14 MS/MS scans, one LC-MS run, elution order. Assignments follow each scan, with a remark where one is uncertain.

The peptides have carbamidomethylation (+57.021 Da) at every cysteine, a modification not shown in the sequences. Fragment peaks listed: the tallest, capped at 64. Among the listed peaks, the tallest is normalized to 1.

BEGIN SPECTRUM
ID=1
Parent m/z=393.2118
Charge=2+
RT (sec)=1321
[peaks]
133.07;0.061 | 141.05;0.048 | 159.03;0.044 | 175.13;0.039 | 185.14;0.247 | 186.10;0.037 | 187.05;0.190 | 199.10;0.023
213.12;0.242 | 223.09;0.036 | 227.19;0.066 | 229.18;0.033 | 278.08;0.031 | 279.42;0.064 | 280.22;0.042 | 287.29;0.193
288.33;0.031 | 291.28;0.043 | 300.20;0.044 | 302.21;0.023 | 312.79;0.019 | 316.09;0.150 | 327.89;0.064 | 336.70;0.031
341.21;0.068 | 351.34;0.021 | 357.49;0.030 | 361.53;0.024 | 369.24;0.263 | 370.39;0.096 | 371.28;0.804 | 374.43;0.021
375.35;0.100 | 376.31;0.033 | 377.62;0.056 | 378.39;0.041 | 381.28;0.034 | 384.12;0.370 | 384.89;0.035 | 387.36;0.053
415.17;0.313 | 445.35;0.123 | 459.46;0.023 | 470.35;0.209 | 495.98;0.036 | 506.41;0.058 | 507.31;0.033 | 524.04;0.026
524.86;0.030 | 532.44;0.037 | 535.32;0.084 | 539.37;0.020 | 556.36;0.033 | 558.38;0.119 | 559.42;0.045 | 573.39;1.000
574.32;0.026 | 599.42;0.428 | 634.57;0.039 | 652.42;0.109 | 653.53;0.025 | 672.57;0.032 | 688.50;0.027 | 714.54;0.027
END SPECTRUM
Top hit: ADEVPVR, 98%
Explained peaks:
371.28 → y3
599.42 → y5
384.12 → prec-H2O++
415.17 → b4
470.35 → y4
187.05 → b2
316.09 → b3
159.03 → a2
175.13 → y1

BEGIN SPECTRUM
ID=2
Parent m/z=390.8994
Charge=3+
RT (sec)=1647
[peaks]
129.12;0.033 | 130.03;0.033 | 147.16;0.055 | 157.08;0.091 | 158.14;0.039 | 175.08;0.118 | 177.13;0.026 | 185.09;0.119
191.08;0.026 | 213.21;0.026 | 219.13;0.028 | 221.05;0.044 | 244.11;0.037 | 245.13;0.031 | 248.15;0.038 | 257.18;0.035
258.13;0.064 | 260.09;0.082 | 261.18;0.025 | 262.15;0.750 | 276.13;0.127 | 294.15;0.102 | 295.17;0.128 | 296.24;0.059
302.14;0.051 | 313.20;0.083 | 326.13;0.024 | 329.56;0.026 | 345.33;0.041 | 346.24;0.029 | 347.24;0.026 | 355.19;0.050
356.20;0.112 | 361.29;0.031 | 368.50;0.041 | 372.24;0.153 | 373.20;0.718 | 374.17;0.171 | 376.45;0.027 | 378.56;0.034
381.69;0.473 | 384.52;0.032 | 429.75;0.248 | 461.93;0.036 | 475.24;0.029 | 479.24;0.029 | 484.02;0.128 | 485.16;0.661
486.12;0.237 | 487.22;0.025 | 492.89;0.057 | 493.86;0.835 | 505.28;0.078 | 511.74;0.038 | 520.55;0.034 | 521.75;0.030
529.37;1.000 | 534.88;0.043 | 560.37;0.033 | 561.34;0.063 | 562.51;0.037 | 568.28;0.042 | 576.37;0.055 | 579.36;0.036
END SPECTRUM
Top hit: IAQLQDNIKK, 99%
Explained peaks:
529.37 → y9++
493.86 → y8++
373.20 → y6++
429.75 → y7++
295.17 → b3-H2O
185.09 → b2
157.08 → a2 or b3++
313.20 → b3
147.16 → y1

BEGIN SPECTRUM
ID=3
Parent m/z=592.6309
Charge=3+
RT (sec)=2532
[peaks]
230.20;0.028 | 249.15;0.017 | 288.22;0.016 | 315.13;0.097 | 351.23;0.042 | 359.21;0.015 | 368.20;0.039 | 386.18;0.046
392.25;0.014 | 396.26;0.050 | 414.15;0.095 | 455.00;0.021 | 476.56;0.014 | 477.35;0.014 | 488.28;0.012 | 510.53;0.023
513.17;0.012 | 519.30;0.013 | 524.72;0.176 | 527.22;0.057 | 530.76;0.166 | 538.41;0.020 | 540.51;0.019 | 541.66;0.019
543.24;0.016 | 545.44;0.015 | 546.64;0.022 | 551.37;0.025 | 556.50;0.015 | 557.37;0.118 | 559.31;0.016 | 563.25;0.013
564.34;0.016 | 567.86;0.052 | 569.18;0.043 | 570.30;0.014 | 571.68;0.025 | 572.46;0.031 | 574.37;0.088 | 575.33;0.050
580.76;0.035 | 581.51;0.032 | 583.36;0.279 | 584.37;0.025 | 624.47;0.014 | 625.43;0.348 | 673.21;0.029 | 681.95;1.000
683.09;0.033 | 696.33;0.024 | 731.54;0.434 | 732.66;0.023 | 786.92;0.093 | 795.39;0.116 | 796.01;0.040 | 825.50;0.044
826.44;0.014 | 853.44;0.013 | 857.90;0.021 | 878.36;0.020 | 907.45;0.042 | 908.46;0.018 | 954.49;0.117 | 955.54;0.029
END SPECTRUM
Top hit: ADQVIDNSGTLEETKR, 90%
Explained peaks:
681.95 → y12++
731.54 → y13++
625.43 → y11++
524.72 → y14-H2O+++
530.76 → y14+++
795.39 → y14++
315.13 → b3
414.15 → b4
527.22 → b5
567.86 → y10++

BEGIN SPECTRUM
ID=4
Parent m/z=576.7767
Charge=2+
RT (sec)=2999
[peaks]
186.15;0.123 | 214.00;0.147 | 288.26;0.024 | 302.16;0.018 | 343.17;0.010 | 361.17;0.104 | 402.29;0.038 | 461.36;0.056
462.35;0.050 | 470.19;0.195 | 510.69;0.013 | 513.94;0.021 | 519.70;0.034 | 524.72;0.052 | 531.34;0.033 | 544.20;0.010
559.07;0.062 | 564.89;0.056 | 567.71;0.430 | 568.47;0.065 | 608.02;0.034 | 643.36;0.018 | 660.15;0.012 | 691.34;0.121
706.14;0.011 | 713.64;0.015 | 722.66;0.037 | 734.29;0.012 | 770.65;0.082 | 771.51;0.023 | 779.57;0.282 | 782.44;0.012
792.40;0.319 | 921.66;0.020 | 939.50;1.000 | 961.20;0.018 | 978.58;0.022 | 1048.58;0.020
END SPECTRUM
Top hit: NVFTCENIR, 99%
Explained peaks:
939.50 → y7
567.71 → prec-H2O++
792.40 → y6
470.19 → y7++
214.00 → b2
186.15 → a2
691.34 → y5
361.17 → b3
461.36 → y7-H2O++
402.29 → y3
519.70 → y8++
531.34 → y4
288.26 → y2
978.58 → b8
734.29 → b6-NH3
343.17 → b3-H2O

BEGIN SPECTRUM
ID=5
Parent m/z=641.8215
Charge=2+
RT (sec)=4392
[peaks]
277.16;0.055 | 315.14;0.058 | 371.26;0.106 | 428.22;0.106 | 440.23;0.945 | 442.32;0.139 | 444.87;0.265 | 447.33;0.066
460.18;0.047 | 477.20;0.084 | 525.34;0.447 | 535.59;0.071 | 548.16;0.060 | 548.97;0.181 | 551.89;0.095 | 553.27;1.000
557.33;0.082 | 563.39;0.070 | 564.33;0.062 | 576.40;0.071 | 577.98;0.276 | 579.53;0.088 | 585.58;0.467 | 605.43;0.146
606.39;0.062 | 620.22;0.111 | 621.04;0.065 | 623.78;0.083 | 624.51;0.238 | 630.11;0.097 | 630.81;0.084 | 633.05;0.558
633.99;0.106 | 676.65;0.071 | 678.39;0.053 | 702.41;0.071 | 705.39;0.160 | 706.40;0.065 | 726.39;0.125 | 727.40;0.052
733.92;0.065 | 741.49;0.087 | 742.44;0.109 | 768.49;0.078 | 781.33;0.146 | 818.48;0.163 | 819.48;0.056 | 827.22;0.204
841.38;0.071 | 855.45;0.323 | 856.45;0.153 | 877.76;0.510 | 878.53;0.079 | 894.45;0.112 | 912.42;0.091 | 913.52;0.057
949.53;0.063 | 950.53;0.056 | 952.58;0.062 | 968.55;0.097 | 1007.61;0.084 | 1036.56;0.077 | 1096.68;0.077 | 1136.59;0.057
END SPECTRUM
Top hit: VSFMLEETQAK, 90%
Explained peaks:
633.05 → prec-H2O++
548.97 → y9++
818.48 → y7
705.39 → y6
1096.68 → y9
576.40 → y5
706.40 → y6 isotope
949.53 → y8
1136.59 → b10
819.48 → y7 isotope

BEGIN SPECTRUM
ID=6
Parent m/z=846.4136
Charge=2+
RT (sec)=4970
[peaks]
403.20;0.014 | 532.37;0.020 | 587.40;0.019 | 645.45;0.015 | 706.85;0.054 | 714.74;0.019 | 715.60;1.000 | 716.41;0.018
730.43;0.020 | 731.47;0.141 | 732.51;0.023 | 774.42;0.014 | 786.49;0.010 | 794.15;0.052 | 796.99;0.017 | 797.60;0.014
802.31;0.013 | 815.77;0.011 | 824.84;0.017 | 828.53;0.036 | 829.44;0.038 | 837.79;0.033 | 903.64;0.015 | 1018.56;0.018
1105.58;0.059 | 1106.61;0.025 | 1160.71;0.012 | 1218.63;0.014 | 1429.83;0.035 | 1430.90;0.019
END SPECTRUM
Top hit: VYPNLSDEEIEEVR, 99%
Explained peaks:
715.60 → y12++
1105.58 → y9
1429.83 → y12
1106.61 → y9 isotope
532.37 → y4
1430.90 → y12 isotope
587.40 → b5
645.45 → y5

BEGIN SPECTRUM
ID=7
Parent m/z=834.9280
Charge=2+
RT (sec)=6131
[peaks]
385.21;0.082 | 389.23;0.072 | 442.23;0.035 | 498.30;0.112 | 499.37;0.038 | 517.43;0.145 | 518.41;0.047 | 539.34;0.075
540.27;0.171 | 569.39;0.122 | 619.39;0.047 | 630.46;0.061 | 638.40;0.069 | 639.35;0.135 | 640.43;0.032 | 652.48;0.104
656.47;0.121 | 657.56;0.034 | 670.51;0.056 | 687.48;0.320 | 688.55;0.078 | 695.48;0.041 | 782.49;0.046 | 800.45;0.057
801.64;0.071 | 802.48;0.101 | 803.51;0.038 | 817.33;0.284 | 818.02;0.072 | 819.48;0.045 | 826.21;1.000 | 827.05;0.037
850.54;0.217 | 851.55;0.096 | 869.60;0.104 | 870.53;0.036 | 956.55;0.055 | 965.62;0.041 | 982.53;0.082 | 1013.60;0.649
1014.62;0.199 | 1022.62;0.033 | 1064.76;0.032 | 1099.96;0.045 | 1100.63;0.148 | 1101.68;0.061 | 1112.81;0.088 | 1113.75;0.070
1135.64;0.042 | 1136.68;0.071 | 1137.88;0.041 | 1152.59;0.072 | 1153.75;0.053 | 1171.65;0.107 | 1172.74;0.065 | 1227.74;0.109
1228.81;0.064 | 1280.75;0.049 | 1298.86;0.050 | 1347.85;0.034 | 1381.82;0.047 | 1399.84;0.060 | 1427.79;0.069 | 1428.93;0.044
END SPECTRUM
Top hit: QIEADVYYGIQTLR, 90%
Explained peaks:
826.21 → prec-H2O++
1013.60 → y8
687.48 → y6
850.54 → y7
1014.62 → y8 isotope
540.27 → b5-NH3
517.43 → y4
639.35 → b6-NH3
656.47 → b6
498.30 → y8-H2O++
1227.74 → y10
802.48 → b7-NH3
851.55 → y7 isotope
1112.81 → y9
982.53 → b8
688.55 → y6 isotope
539.34 → b5-H2O
1152.59 → b10
389.23 → y3
1113.75 → y9 isotope
638.40 → b6-H2O
1427.79 → y12
1228.81 → y10 isotope
630.46 → y5
670.51 → y6-NH3
1153.75 → b10 isotope
1298.86 → y11
518.41 → y4 isotope
1381.82 → b12
819.48 → b7
1428.93 → y12 isotope
1135.64 → b10-NH3
965.62 → b8-NH3
803.51 → b7-NH3 isotope
442.23 → b4
657.56 → b6 isotope
1022.62 → b9-NH3
640.43 → b6-NH3 isotope

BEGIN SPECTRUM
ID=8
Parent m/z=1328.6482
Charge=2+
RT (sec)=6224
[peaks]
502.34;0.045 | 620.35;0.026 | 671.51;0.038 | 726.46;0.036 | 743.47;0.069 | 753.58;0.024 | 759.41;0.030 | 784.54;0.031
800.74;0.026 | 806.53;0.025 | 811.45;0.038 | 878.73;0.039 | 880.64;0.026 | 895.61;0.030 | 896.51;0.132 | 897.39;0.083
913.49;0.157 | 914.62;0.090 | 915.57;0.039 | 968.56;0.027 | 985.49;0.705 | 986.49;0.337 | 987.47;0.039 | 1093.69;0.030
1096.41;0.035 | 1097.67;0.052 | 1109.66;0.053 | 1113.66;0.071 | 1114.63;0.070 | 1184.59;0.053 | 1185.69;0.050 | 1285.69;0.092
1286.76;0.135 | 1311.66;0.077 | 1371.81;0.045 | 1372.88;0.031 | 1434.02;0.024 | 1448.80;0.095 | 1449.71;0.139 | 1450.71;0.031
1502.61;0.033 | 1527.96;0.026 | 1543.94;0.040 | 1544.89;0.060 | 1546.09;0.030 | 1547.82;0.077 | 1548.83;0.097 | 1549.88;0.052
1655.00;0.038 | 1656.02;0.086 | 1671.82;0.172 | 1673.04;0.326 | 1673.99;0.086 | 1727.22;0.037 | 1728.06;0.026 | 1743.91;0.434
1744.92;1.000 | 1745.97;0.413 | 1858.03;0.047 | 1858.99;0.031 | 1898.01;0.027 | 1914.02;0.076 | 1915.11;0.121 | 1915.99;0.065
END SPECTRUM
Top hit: NQCVQLGIPVVYTAQPGSQNPDDR, 90%
Explained peaks:
985.49 → y9
1743.91 → y16
986.49 → y9 isotope
1671.82 → b15
913.49 → b8
896.51 → b8-NH3
1448.80 → y13
1285.69 → y12
914.62 → b8 isotope
897.39 → b8-NH3 isotope
1547.82 → y14
1914.02 → y18
1113.66 → y10
743.47 → b6
1184.59 → y11
1109.66 → b10
1185.69 → y11 isotope
1371.81 → b12
1543.94 → b14
1655.00 → b15-NH3
1372.88 → b12 isotope
895.61 → b8-H2O
968.56 → y9-NH3

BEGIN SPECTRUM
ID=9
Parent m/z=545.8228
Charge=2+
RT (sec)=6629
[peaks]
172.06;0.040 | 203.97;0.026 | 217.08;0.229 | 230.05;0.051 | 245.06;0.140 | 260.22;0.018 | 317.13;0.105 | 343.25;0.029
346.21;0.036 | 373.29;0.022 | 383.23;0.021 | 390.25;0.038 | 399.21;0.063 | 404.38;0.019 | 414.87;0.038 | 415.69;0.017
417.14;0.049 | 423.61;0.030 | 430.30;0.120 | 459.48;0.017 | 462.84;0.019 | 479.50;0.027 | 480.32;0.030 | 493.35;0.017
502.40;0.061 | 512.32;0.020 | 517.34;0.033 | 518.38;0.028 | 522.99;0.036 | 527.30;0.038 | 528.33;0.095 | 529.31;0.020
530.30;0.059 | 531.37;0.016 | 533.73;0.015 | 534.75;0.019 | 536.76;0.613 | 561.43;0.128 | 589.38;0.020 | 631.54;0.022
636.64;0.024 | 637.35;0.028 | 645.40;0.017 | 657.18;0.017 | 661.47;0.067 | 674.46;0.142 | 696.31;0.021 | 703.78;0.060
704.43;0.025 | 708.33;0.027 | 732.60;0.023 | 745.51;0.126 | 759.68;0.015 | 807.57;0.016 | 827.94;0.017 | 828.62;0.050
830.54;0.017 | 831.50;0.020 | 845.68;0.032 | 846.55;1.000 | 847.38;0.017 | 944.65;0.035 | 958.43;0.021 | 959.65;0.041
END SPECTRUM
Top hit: MITAIMGILK, 99%
Explained peaks:
846.55 → y8
536.76 → prec-H2O++
217.08 → a2
674.46 → y6
245.06 → b2
561.43 → y5
745.51 → y7
430.30 → y4
661.47 → b6
399.21 → b4-H2O
530.30 → b5
828.62 → y8-H2O
417.14 → b4
959.65 → y9
346.21 → b3
944.65 → b9
480.32 → y9++
373.29 → y3
831.50 → b8
260.22 → y2
847.38 → y8 isotope
531.37 → b5 isotope

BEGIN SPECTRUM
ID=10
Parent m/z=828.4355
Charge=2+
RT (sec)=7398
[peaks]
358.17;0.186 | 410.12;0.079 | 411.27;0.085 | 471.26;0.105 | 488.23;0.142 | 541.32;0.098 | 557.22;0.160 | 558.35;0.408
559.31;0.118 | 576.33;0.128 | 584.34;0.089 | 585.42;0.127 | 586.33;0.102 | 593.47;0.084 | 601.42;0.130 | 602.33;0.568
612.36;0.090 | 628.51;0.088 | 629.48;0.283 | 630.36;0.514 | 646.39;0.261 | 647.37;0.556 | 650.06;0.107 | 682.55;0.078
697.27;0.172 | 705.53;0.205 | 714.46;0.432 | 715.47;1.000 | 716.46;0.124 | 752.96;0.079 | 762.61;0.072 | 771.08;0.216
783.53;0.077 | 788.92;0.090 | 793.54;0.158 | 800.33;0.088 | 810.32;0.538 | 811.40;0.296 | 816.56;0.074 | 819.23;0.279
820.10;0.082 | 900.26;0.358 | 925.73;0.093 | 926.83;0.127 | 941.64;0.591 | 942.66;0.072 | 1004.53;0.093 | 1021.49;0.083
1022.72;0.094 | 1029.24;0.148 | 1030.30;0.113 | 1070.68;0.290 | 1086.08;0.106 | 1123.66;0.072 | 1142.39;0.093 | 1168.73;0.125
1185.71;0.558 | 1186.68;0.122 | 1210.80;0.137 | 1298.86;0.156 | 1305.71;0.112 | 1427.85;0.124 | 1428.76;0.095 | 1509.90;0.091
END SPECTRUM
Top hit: DIEIDELIINHGFK, 99%
Explained peaks:
715.47 → y6 or b6
941.64 → y8
602.33 → y5
1185.71 → y10
810.32 → b7-H2O
714.46 → y12++
558.35 → a5
811.40 → b7-H2O isotope
1070.68 → y9
771.08 → y13++
358.17 → b3
697.27 → b6-H2O or y6-H2O
1298.86 → y11
488.23 → y4
585.42 → y5-NH3
1168.73 → b10
1427.85 → y12
1186.68 → y10 isotope
1305.71 → b11
650.06 → y11++
471.26 → b4
1428.76 → y12 isotope
1509.90 → b13
584.34 → y5-H2O or y10-H2O++
593.47 → y10++
942.66 → y8 isotope

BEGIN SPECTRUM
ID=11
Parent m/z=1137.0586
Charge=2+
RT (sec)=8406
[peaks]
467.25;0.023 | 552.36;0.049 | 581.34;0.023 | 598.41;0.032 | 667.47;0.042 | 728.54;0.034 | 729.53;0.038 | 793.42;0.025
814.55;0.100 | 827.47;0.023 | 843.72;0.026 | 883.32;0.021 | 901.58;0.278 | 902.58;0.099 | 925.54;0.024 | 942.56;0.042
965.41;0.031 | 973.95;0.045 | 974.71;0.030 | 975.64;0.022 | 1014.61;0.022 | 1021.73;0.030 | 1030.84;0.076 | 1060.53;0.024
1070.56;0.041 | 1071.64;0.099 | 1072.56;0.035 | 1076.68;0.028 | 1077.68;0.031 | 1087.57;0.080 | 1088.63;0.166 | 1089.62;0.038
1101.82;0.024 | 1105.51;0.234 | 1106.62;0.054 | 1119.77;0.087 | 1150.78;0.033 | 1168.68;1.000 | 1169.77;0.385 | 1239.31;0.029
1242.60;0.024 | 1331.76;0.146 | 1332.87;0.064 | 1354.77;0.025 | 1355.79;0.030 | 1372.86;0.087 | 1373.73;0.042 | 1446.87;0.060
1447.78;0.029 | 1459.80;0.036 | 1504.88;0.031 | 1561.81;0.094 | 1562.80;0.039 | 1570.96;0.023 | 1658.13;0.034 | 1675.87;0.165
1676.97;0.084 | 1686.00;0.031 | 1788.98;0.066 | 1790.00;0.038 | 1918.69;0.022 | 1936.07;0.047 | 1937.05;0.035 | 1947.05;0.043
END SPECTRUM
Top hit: NVLSALNDDYPGLSFDTIYR, 99%
Explained peaks:
1168.68 → y10
1169.77 → y10 isotope
901.58 → y7
1105.51 → b10
1088.63 → b10-NH3
1675.87 → y14
1331.76 → y11
814.55 → y6
1071.64 → y9
902.58 → y7 isotope
1561.81 → y13
1372.86 → b13
1676.97 → y14 isotope
1087.57 → b10-H2O
1030.84 → y18++
1788.98 → y15
1332.87 → y11 isotope
1446.87 → y12
1106.62 → b10 isotope
552.36 → y4
1936.07 → b18
1947.05 → y17
667.47 → y5
1373.73 → b13 isotope
942.56 → b9
1562.80 → y13 isotope
1790.00 → y15 isotope
1089.62 → b10-NH3 isotope
1459.80 → b14
1937.05 → b18 isotope
1072.56 → y9 isotope
1150.78 → y10-H2O
598.41 → b6
1077.68 → a10
1355.79 → b13-NH3
1447.78 → y12 isotope
1354.77 → b13-H2O
925.54 → b9-NH3
1242.60 → b12-NH3
827.47 → b8
581.34 → b6-NH3
1014.61 → y8

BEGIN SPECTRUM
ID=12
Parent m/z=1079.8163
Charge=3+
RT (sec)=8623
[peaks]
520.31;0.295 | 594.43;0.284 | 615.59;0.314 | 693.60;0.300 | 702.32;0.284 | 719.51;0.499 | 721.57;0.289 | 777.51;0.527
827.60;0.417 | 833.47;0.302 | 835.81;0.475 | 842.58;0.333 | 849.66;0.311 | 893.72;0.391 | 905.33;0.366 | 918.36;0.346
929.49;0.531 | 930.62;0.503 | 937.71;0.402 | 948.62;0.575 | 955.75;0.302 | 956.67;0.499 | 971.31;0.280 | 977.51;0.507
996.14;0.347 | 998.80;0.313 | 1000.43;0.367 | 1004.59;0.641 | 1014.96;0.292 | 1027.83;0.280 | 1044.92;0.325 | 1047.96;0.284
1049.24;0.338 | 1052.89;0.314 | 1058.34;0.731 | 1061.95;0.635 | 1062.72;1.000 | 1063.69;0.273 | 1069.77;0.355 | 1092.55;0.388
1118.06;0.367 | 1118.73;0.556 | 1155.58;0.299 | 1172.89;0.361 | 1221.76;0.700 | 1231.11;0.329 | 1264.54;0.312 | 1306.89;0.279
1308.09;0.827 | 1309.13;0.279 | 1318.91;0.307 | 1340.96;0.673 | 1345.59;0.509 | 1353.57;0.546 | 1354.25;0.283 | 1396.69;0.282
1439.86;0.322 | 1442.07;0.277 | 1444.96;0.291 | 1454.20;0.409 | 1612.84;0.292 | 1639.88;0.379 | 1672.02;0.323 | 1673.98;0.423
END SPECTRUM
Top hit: WDYDLYQTDGANAVALYGEEDAPFAMSPK, 90%
Explained peaks:
1221.76 → y11
1353.57 → b24++
777.51 → y7
1454.20 → b26++
1092.55 → y10
842.58 → b15++
1231.11 → b22++
955.75 → y18++
1612.84 → b14
721.57 → y13++

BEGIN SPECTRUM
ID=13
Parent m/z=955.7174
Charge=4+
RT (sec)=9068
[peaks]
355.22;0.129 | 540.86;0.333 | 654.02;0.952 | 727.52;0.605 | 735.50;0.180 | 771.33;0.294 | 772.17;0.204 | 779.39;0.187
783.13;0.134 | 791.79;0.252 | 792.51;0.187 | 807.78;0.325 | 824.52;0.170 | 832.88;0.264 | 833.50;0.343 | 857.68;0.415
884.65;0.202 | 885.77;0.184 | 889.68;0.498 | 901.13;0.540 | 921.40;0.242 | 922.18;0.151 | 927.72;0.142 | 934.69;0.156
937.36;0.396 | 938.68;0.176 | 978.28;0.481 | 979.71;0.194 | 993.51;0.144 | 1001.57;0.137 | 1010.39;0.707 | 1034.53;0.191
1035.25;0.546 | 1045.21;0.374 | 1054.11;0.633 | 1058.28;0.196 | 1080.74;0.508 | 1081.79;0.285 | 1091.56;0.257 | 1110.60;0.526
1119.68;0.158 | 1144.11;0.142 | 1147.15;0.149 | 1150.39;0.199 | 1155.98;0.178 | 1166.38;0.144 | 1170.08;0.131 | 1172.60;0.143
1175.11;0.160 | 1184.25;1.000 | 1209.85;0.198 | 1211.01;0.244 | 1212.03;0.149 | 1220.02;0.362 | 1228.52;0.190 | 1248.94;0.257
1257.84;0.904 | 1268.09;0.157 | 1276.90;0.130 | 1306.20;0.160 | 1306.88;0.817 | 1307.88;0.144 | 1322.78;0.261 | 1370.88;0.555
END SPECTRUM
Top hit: DTTTGDTLCDEKDLVILESMEFPEPVIDVAIEPK, 90%
Explained peaks:
1184.25 → b21++
654.02 → y12++
1257.84 → b22++
1306.88 → y12
1010.39 → b18++
1054.11 → b19++
1370.88 → b24++ or y24++
901.13 → y16++
1080.74 → y10
889.68 → b16++
857.68 → y15++
1045.21 → b19-H2O++
540.86 → y10++ or b10++
771.33 → y7
1081.79 → y10 isotope
832.88 → b15++
884.65 → y8
1209.85 → y11
1175.11 → b21-H2O++
1306.20 → b23++ or y23++
1307.88 → y12 isotope
1001.57 → b18-H2O++
355.22 → y3-H2O

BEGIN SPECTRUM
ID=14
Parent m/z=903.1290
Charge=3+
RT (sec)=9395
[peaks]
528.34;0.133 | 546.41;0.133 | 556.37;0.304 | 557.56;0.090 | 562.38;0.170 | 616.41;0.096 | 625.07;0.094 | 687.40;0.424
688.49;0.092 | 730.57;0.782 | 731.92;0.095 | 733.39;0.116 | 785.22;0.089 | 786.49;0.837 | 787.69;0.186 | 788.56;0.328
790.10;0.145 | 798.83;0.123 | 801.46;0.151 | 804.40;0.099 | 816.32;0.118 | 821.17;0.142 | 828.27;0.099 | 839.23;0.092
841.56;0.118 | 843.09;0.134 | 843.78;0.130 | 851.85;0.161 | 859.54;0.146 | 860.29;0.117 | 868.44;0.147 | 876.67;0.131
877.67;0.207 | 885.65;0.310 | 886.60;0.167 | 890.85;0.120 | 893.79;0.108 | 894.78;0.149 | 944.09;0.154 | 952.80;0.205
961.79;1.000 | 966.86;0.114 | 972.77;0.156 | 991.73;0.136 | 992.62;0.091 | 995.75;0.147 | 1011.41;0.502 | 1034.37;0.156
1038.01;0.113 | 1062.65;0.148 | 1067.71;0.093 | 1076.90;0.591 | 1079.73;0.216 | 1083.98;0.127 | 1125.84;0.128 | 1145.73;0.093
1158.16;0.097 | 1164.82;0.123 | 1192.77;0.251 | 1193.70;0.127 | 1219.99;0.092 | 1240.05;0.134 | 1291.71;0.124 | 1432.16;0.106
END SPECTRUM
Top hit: (pyro)-QLPAYMVPQTFTFLDELPLTTNGK, 45%; else (pyro)-QLPAYMVPQTFTFLDEIPLTTNGK, 45%
These differ only by I and L, which have the same mass.
Explained peaks under the best match:
961.79 → y17++
786.49 → b7
730.57 → y7
1076.90 → y19++
1011.41 → y18++
687.40 → b6
556.37 → b5
972.77 → y9
868.44 → b15++
859.54 → b15-H2O++
528.34 → a5
798.83 → y14++
1038.01 → b18++
1158.16 → y20++
616.41 → y6-NH3
688.49 → b6 isotope
557.56 → b5 isotope

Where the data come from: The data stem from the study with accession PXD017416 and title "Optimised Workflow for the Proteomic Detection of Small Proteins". Organism(s): Bacillus subtilis subsp. subtilis str. 168. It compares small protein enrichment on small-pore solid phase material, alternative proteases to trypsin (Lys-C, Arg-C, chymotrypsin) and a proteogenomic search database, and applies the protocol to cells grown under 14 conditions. Conditions of this sample: strain: 168 trp+; material: cells; extract: trypsin digest; method: LTQ Orbitrap Elite, CID. The proteins were cleaved with trypsin. Peptide fragmentation: CID. Low-resolution MS/MS; allow 0.5 m/z on fragment masses.